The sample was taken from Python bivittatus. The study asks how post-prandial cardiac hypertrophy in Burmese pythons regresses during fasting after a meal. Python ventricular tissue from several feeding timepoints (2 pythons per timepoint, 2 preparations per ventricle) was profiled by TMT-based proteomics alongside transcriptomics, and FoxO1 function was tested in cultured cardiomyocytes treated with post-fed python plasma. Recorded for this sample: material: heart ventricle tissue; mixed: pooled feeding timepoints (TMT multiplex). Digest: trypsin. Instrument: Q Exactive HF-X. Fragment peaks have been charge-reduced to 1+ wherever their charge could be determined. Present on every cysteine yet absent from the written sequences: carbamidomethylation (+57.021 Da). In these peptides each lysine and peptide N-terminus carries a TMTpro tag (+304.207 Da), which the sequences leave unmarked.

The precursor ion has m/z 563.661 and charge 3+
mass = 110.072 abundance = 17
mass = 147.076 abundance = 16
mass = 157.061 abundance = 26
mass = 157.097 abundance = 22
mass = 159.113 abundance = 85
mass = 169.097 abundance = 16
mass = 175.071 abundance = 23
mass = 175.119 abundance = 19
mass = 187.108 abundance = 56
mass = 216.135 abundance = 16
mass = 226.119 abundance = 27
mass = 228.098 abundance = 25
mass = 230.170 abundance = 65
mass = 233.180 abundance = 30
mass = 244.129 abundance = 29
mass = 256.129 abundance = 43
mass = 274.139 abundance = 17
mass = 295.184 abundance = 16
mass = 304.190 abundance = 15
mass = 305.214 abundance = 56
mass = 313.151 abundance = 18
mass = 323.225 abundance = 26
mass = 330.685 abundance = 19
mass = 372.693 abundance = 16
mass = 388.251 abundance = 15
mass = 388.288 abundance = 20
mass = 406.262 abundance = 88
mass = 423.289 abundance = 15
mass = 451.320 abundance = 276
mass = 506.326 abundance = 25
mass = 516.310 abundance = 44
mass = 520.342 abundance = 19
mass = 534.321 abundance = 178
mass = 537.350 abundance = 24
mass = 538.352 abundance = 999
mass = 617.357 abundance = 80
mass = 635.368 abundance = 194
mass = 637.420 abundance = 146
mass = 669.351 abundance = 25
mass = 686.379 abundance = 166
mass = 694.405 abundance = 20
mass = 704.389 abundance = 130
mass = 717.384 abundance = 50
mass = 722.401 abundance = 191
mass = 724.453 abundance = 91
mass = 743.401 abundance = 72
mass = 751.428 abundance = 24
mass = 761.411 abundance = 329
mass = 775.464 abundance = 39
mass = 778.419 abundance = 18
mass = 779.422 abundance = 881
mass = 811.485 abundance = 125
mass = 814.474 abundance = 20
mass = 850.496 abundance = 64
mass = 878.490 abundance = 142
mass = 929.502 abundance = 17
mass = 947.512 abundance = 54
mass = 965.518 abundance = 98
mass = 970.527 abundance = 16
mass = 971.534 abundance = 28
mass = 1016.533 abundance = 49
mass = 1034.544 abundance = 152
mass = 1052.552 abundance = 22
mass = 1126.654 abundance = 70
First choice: TQTSGVSSVSK 99%
Modifications: only the fixed ones; Chemical formula: C59[13C]14H127N15[15N]4O25; Monoisotopic mass: 1687.9602 Da; Share of listed intensity explained: 84%; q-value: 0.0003; Observed mass: 1687.961 Da
Assigned peaks: 147.08 -> int(SS-CO), 157.06 -> int(SS-H2O), 157.10 -> int(GV), 159.11 -> int(VS-CO), 169.10 -> int(VS-H2O), 175.07 -> int(SS), 187.11 -> int(VS), 226.12 -> int(SGV-H2O), 244.13 -> int(SGV), 256.13 -> int(VSS-H2O), 274.14 -> int(VSS), 305.21 -> cleaved tag, 406.26 -> b(1), 451.32 -> y(1), 506.33 -> a(2), 516.31 -> b(2)-H2O, 520.34 -> y(2)-H2O, 534.32 -> b(2), 538.35 -> y(2), 617.36 -> b(3)-H2O, 635.37 -> b(3), 637.42 -> y(3), 694.41 -> a(4), 704.39 -> b(4)-H2O, 722.40 -> b(4), 724.45 -> y(4), 751.43 -> a(5), 761.41 -> b(5)-H2O, 779.42 -> b(5), 811.49 -> y(5), 850.50 -> a(6), 878.49 -> b(6), 947.51 -> b(7)-H2O, 965.52 -> b(7), 1034.54 -> b(8)-H2O, 1052.55 -> b(8)